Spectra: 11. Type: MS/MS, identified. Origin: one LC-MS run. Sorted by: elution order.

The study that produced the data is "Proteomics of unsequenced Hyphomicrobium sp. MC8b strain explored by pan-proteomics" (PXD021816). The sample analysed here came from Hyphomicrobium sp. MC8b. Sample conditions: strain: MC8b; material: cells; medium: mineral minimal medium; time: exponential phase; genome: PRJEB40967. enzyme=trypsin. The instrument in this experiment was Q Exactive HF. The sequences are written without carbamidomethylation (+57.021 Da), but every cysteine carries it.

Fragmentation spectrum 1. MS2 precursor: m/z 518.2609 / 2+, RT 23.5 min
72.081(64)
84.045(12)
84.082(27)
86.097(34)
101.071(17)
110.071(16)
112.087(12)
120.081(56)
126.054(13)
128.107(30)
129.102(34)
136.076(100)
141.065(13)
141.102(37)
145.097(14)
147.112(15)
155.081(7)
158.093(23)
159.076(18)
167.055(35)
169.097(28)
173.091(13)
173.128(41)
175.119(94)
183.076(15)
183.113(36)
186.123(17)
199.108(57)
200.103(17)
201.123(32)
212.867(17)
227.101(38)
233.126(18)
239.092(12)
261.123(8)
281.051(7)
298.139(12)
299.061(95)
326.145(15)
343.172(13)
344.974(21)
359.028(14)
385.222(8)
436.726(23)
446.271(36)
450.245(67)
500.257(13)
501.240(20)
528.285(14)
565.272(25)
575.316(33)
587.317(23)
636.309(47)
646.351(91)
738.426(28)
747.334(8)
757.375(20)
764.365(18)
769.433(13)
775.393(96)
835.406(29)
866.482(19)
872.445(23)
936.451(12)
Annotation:
m/z 72.08: imm. V
m/z 84.05: imm. E-H2O
m/z 112.09: imm. R-NH3
m/z 136.08: imm. Y
m/z 158.09: y1-NH3
m/z 175.12: y1
m/z 233.13: a2
m/z 261.12: b2
m/z 298.14: internal PEA
m/z 436.73: y8 2+
m/z 446.27: y4
m/z 575.32: y5
m/z 646.35: y6
m/z 757.38: y7-H2O
m/z 775.39: y7
m/z 872.45: y8
Candidates, best first:
* YPEAEATVR 99%
Chemical formula: C45H70N12O16
Intensity explained: 36%
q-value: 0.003
Precursor neutral mass: 1034.507 Da

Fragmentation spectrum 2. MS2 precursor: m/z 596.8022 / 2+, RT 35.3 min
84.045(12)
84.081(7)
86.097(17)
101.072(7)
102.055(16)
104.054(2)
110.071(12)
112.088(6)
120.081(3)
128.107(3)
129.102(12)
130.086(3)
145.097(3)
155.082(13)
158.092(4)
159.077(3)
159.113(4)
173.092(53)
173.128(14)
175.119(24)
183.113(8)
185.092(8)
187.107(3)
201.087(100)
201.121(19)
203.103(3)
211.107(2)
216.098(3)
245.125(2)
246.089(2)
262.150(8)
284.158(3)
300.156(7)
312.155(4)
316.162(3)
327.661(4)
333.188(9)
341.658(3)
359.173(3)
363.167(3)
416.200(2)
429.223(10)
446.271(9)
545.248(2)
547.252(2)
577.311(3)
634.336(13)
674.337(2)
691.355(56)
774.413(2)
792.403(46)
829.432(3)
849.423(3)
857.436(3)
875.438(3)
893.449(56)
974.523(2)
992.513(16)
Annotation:
m/z 84.05: imm. E-H2O
m/z 86.10: imm. L/I
m/z 102.06: imm. E
m/z 104.05: imm. M
m/z 112.09: imm. R-NH3
m/z 158.09: y1-NH3
m/z 159.08: internal TG
m/z 173.09: a2
m/z 173.13: internal VT-CO
m/z 175.12: y1
m/z 183.11: internal VT-H2O
m/z 185.09: internal TT-H2O
m/z 201.09: b2
m/z 201.12: internal VT
m/z 203.10: internal TT
m/z 216.10: internal TGG
m/z 245.13: y2-NH3
m/z 246.09: internal GGM
m/z 262.15: y2
m/z 300.16: b3
m/z 316.16: y3-NH3
m/z 333.19: y3
m/z 359.17: internal GGML
m/z 446.27: y4
m/z 577.31: y5
m/z 634.34: y6
m/z 674.34: y7-NH3
m/z 691.36: y7
m/z 792.40: y8
m/z 875.44: y9-H2O
m/z 893.45: y9
m/z 992.51: y10
Candidates, best first:
* AEVTTGGMLASR 99%
Chemical formula: C48H85N15O18S
Intensity explained: 82%
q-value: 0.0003
Precursor neutral mass: 1191.590 Da

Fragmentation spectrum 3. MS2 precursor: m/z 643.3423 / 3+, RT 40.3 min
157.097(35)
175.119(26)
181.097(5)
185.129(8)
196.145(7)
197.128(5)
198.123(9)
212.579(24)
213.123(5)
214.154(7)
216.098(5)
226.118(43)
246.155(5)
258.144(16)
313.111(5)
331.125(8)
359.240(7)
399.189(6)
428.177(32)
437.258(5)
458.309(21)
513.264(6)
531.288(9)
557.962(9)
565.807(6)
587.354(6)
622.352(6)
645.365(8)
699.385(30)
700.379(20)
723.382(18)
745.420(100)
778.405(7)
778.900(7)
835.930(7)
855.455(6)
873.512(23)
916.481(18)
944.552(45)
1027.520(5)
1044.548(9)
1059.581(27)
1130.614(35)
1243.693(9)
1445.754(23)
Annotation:
m/z 157.10: b2
m/z 175.12: y1
m/z 185.13: internal IA
m/z 198.12: internal PQ-CO
m/z 216.10: internal QS
m/z 226.12: internal PQ
m/z 246.16: y2
m/z 258.14: b3
m/z 313.11: internal QSD-H2O
m/z 331.13: internal QSD
m/z 359.24: y3
m/z 428.18: internal PQSD
m/z 437.26: y8 2+
m/z 458.31: y4
m/z 565.81: y11 2+
m/z 587.35: y5
m/z 622.35: y12 2+
m/z 723.38: y14 2+
m/z 745.42: y7
m/z 778.41: y15-H2O 2+
m/z 778.90: y15-NH3 2+
m/z 835.93: y16 2+
m/z 873.51: y8
m/z 944.55: y9
m/z 1059.58: y10
m/z 1130.61: y11
m/z 1243.69: y12
m/z 1445.75: y14
Candidates, best first:
* GVTPQSDIADAKTGEVIAR 99%
Chemical formula: C81H138N24O30
Intensity explained: 75%
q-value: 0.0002
Precursor neutral mass: 1927.005 Da

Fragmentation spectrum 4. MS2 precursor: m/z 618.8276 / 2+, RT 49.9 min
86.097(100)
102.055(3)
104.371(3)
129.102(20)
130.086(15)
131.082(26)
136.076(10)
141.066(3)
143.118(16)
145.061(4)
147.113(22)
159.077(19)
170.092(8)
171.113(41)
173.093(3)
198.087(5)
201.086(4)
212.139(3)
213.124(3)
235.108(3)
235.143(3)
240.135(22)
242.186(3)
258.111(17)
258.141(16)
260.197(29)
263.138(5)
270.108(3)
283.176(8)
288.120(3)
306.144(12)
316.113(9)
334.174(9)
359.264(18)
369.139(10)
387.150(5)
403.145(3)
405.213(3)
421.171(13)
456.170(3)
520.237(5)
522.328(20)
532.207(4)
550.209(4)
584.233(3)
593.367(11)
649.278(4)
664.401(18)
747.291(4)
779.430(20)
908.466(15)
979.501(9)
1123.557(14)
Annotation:
m/z 86.10: imm. L/I
m/z 102.06: imm. E
m/z 129.10: y1-H2O
m/z 130.09: y1-NH3
m/z 131.08: internal SA-CO
m/z 136.08: imm. Y
m/z 141.07: internal SA-H2O
m/z 143.12: a2
m/z 145.06: internal GS
m/z 147.11: y1
m/z 159.08: internal SA
m/z 171.11: b2
m/z 173.09: internal AE-CO
m/z 201.09: internal AE
m/z 235.11: internal AY
m/z 235.14: internal YV-CO
m/z 240.14: b3-H2O
m/z 242.19: y2-H2O
m/z 258.14: b3
m/z 260.20: y2
m/z 263.14: internal YV
m/z 270.11: internal SAE-H2O
m/z 288.12: internal SAE
m/z 306.14: internal AAY
m/z 316.11: internal AED
m/z 334.17: internal AYV
m/z 359.26: y3
m/z 387.15: internal AEDA
m/z 403.15: internal SAED
m/z 405.21: internal AAYV
m/z 421.17: internal DAAY
m/z 522.33: y4
m/z 593.37: y5
m/z 664.40: y6
m/z 779.43: y7
m/z 908.47: y8
m/z 979.50: y9
m/z 1123.56: y11
Candidates, best first:
* IGSAEDAAYVLK 99%
Chemical formula: C55H89N13O19
Intensity explained: 87%
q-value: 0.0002
Precursor neutral mass: 1235.641 Da

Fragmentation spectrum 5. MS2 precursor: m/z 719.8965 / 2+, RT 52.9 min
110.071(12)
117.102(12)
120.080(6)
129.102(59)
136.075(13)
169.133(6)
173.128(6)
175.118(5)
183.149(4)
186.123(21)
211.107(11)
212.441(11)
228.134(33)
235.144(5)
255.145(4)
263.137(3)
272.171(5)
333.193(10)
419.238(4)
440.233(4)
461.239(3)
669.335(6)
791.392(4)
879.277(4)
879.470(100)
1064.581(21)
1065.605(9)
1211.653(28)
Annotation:
m/z 120.08: imm. F
m/z 136.08: imm. Y
m/z 175.12: y1
m/z 186.12: internal GK
m/z 211.11: b2-NH3
m/z 228.13: b2
m/z 255.15: y2-NH3
m/z 272.17: y2
m/z 333.19: internal FGK
m/z 419.24: y3
m/z 440.23: y7 2+
m/z 461.24: internal PIYS
m/z 669.34: y5
m/z 879.47: y7
m/z 1064.58: y9
m/z 1211.65: y10
Candidates, best first:
* VQFGKPIYSFPR 99%
Chemical formula: C70H103N17O16
Intensity explained: 67%
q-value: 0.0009
Precursor neutral mass: 1437.778 Da

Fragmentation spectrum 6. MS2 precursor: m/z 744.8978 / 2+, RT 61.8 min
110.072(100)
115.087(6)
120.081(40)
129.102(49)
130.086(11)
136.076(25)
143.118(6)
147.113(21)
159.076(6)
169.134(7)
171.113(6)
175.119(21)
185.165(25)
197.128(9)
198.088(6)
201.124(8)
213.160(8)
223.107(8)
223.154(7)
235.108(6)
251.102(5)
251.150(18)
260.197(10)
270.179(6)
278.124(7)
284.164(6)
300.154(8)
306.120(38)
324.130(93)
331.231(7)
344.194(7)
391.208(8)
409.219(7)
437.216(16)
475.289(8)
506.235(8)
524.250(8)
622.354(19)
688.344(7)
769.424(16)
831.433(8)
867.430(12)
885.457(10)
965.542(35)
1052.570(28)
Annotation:
m/z 110.07: imm. H
m/z 120.08: imm. F
m/z 129.10: y1-H2O
m/z 130.09: y1-NH3
m/z 147.11: y1
m/z 159.08: a2
m/z 169.13: internal PV-CO
m/z 197.13: internal PV
m/z 201.12: internal LS
m/z 223.15: internal HL-CO
m/z 251.15: internal HL
m/z 260.20: y2
m/z 306.12: b3-H2O
m/z 324.13: b3
m/z 331.23: y3
m/z 344.19: internal PVF
m/z 409.22: a4
m/z 437.22: b4
m/z 475.29: y5
m/z 506.24: b5-H2O
m/z 524.25: b5
m/z 622.35: y6
m/z 769.42: y7
m/z 867.43: b8
m/z 965.54: y9
m/z 1052.57: y10
Candidates, best first:
* EGHLSPVFFGSALK 99%
Chemical formula: C70H105N17O19
Intensity explained: 77%
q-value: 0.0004
Precursor neutral mass: 1487.781 Da

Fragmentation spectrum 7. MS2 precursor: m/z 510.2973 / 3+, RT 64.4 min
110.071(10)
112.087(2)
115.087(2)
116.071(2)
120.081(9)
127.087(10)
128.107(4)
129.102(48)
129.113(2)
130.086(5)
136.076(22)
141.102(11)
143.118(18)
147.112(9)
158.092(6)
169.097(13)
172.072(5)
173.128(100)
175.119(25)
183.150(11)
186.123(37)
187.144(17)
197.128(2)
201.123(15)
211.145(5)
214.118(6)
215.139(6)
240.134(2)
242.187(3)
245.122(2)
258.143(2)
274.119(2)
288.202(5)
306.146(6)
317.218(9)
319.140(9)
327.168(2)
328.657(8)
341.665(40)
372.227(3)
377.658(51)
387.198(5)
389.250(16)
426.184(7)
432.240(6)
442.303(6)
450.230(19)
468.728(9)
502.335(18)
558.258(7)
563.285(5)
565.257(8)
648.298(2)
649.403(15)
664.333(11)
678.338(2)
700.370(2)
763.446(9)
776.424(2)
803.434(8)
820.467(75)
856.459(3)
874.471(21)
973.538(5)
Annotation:
m/z 129.10: y1-H2O
m/z 130.09: y1-NH3
m/z 147.11: y1
m/z 186.12: a2
m/z 214.12: b2
m/z 242.19: y2-H2O
m/z 317.22: y3
m/z 563.29: y5
m/z 664.33: y6
m/z 856.46: y8-H2O
m/z 874.47: y8
m/z 973.54: y9
Candidates, best first:
* NVTIKVPLTMDGLK 90%
Chemical formula: C68H121N17O20S
Intensity explained: 20%
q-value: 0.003
Precursor neutral mass: 1527.870 Da

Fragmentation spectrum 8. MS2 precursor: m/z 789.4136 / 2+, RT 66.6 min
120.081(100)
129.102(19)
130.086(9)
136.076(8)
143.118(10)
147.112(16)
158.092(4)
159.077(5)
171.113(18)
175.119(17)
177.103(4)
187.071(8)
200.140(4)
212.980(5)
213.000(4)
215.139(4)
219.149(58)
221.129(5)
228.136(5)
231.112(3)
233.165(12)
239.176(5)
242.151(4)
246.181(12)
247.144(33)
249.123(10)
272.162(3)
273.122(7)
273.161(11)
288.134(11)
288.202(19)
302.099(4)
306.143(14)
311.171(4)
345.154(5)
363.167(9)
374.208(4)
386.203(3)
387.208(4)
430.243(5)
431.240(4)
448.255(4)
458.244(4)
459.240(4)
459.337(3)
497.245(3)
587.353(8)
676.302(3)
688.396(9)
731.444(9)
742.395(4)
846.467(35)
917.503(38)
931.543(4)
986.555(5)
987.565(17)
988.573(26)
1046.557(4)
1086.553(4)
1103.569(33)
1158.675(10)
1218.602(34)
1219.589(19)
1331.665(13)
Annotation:
m/z 120.08: imm. F
m/z 143.12: internal GL-CO
m/z 158.09: y1-NH3
m/z 159.08: internal GT
m/z 171.11: internal GL
m/z 175.12: y1
m/z 187.07: internal GE
m/z 219.15: a2
m/z 247.14: b2
m/z 272.16: internal TGL
m/z 288.20: y2
m/z 302.10: internal DGE
m/z 587.35: y5
m/z 688.40: y6
m/z 846.47: y8
m/z 917.50: y9
m/z 1046.56: y10
m/z 1086.55: y11-NH3
m/z 1103.57: y11
m/z 1218.60: y12
m/z 1331.67: y13
Candidates, best first:
* VFIDGEAGTTGLEIR 99%
Chemical formula: C69H112N18O24
Intensity explained: 59%
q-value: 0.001
Precursor neutral mass: 1576.813 Da

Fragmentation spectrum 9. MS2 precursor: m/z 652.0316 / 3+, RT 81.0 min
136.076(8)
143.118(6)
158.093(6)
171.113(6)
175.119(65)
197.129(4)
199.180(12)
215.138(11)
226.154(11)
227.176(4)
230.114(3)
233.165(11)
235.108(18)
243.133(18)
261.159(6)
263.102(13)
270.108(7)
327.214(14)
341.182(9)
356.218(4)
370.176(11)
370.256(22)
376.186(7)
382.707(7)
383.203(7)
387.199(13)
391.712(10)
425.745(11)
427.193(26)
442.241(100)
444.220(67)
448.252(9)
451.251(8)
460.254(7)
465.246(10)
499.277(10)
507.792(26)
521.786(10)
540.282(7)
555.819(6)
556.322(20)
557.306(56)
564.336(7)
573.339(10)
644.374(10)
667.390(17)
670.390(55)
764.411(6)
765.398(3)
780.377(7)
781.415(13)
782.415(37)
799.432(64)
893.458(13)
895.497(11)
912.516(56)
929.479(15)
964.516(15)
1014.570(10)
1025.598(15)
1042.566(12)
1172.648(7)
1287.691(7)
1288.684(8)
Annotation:
m/z 143.12: a2
m/z 158.09: y1-NH3
m/z 171.11: b2
m/z 175.12: y1
m/z 199.18: internal LL-CO
m/z 215.14: internal LE-CO
m/z 226.15: internal PK
m/z 227.18: internal LL
m/z 233.17: internal FL-CO
m/z 235.11: internal DF-CO
m/z 243.13: internal LE
m/z 261.16: internal FL
m/z 263.10: internal DF
m/z 270.11: internal GPD
m/z 327.21: b3
m/z 341.18: internal DPK
m/z 356.22: internal LLE
m/z 370.18: y3-NH3
m/z 376.19: internal DFL
m/z 382.71: b7-H2O 2+
m/z 383.20: b7-NH3 2+
m/z 387.20: y3
m/z 391.71: b7 2+
m/z 427.19: y4-NH3
m/z 442.24: b4
m/z 444.22: y4
m/z 448.25: y8-NH3 2+
m/z 465.25: b8 2+
m/z 521.79: b9 2+
m/z 540.28: y5-NH3
m/z 557.31: y5
m/z 667.39: b6
m/z 670.39: y6
m/z 764.41: b7-H2O
m/z 765.40: b7-NH3
m/z 781.42: y7-H2O
m/z 782.42: b7
m/z 799.43: y7
m/z 895.50: y8-NH3
m/z 912.52: y8
m/z 929.48: b8
m/z 1014.57: a9
m/z 1025.60: y9
m/z 1042.57: b9
m/z 1287.69: y11
m/z 1288.68: y11 isotope
Candidates, best first:
* LGRDPKDFLLELLGPDR 99%
Chemical formula: C88H144N24O26
Intensity explained: 82%
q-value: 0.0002
Precursor neutral mass: 1953.073 Da

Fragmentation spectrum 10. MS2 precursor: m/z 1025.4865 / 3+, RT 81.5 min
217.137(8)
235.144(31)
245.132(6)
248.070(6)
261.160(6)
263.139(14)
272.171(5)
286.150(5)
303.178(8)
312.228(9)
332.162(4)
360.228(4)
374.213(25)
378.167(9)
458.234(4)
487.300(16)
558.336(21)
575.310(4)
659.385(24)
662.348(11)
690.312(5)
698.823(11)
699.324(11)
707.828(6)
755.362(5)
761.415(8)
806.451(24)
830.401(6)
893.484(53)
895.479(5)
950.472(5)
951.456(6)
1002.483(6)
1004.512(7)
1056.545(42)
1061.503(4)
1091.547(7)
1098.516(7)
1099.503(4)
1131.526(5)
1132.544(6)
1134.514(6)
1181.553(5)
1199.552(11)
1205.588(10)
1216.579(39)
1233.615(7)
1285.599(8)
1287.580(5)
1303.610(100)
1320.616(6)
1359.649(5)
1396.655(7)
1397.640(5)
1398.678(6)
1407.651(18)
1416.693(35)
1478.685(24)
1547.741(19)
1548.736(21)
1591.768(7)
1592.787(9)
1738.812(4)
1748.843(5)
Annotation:
m/z 235.14: a2
m/z 245.13: b2-H2O
m/z 263.14: b2
m/z 286.15: y2-NH3
m/z 303.18: y2
m/z 374.21: y3
m/z 378.17: b3
m/z 487.30: y4
m/z 558.34: y5
m/z 659.39: y6
m/z 698.82: b12-H2O 2+
m/z 699.32: b12-H2O 2+ isotope
m/z 707.83: b12 2+
m/z 806.45: y7
m/z 893.48: y8
m/z 1098.52: b9
m/z 1181.55: b10-H2O
m/z 1199.55: b10
Candidates, best first:
* YVDTTEKNFTQSM(+15.99)LISCFSFTALAQR 90%
Chemical formula: C135H208N34O44S2
Intensity explained: 35%
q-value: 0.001
Precursor neutral mass: 3073.438 Da

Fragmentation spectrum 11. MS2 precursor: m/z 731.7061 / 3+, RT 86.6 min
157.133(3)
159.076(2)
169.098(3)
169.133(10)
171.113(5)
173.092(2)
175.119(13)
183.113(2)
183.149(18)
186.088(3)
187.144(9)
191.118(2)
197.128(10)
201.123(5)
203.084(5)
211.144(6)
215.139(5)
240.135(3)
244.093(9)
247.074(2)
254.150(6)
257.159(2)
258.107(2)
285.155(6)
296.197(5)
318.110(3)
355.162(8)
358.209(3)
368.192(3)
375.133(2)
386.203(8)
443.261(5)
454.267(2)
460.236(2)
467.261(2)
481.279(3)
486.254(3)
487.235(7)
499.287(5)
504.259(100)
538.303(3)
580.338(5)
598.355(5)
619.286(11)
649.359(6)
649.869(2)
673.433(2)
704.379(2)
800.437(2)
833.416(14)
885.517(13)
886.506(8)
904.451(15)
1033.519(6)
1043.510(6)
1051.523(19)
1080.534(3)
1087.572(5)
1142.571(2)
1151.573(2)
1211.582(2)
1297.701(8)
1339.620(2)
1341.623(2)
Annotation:
m/z 159.08: internal TG
m/z 171.11: internal VA
m/z 173.09: internal AT
m/z 175.12: y1
m/z 186.09: internal GAG
m/z 187.14: a2
m/z 197.13: b2-H2O
m/z 203.08: internal AM
m/z 215.14: b2
m/z 244.09: internal DQ
m/z 247.07: internal MD
m/z 254.15: b3-H2O
m/z 285.16: internal GAGV
m/z 318.11: internal AMD
m/z 375.13: internal MDQ
m/z 481.28: b6-H2O
m/z 486.25: y4-H2O
m/z 487.24: y4-NH3
m/z 499.29: b6
m/z 504.26: y4
m/z 598.36: b7
m/z 619.29: y5
m/z 800.44: b9
m/z 833.42: y7
m/z 904.45: y8
m/z 1033.52: y9-H2O
m/z 1043.51: b11
m/z 1051.52: y9
Candidates, best first:
* ITGAGVVAMDQVFATLDPTMR 99%
Chemical formula: C95H157N25O30S2
Intensity explained: 63%
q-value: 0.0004
Precursor neutral mass: 2192.096 Da